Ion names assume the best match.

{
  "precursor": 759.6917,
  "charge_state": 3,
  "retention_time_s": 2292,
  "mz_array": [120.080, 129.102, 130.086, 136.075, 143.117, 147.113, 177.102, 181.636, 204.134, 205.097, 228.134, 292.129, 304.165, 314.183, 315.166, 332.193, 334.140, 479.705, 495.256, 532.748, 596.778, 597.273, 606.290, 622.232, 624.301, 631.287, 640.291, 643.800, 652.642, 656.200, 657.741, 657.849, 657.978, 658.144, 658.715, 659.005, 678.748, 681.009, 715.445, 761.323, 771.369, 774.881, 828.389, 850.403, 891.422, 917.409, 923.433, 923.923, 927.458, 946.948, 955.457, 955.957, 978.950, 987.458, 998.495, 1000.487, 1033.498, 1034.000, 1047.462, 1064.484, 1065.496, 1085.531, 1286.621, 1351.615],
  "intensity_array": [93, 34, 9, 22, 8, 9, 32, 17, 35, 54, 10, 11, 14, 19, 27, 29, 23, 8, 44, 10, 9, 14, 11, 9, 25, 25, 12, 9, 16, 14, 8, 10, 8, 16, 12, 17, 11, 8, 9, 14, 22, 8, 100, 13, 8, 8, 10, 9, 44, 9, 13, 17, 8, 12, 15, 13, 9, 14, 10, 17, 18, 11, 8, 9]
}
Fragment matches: y1 +K (147.113) | y2 +G (204.134) | y3 +Q (332.193) | y4 +Y (495.256) | y5 +E (624.301) | y6 +F (771.369) | y7 +G (828.389) | y8 +V (927.458) | y9 +A (998.495) | y10 +S (1085.531) | y16²⁺ (923.433) | y17²⁺ +Q (987.458) | y19²⁺ +GV (1065.496) | b2 +FG (205.097) | b3 +V (304.165) | b9 (1064.484) | b9²⁺ (532.748) | b10²⁺ +Q (596.778) | b11²⁺ +S (640.291) | y1-H2O (129.102) | y1-NH3 (130.086) | y3-H2O (314.183) | y3-NH3 (315.166) | y5-H2O (606.290) | y16-CH4SO²⁺ (891.422) | y17-CH4SO²⁺ (955.457) | y17-NH3²⁺ (978.950) | y19-CH4SO²⁺ (1033.498) | b9-CH4SO (1000.487) | b9-NH3 (1047.462) | b11-H2O²⁺ (631.287) | b12-CH4SO (1286.621) | a2 (177.102) | internal-VQ (228.134) | internal-YQ (292.129) | internal-GFE (334.140) | immonium F (120.080) | immonium Y (136.075) | y17-CH4SO²⁺ isotope (955.957) | y19-CH4SO²⁺ isotope (1034.000)
Putative IDs: {"FGVQM(+15.99)DRVDQSAVGFEYQGK": "firm"}
PTMs: oxidation on M5
Elemental formula: C99H149N27O33S
Calculated mass: 2276.0532 Da
Precursor error: +0.0 ppm
Intensity explained: 77%
Bonds covered: 15 of 19
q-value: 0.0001
Protein match: Src substrate cortactin (Cttn, Q60598)
Organism: Mus musculus
Neutral mass: 2276.053 Da
Residues whose order the peaks leave open: M5-D9

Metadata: The biological material was derived from Mus musculus. Conditions of this sample: material: keratinocytes; genotype: Cre-inducible TurboID-MAP3K1 transgenic. The digesting enzyme was trypsin. Tandem mass spectra were obtained on Orbitrap Eclipse by means of HCD fragmentation.